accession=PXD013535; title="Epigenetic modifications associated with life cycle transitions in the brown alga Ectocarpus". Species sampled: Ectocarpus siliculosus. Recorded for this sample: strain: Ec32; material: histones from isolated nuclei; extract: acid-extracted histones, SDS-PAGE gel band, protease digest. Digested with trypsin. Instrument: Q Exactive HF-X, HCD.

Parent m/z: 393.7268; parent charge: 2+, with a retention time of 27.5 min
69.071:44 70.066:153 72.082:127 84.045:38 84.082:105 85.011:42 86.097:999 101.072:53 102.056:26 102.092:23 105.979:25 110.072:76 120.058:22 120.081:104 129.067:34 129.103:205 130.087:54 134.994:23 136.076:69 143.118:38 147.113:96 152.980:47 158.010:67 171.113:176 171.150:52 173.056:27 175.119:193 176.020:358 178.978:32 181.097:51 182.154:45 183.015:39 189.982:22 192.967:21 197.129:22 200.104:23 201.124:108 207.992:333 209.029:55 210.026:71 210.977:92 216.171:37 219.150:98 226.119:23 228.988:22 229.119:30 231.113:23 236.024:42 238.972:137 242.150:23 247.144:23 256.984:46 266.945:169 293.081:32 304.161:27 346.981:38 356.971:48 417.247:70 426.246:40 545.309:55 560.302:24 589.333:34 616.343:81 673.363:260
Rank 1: IGAQLER (0.40) or LGAQLER (0.40) or LGAAVAER (0.15)
Peak assignments under the best match: imm. E-H2O (84.045), imm. L/I (86.097), imm. Q (101.072), imm. E (102.056), a2 (143.118), b2 (171.113), y1 (175.119), b3 (242.150), y2 (304.161), y3 (417.247), y4 (545.309), y5 (616.343), y6 (673.363)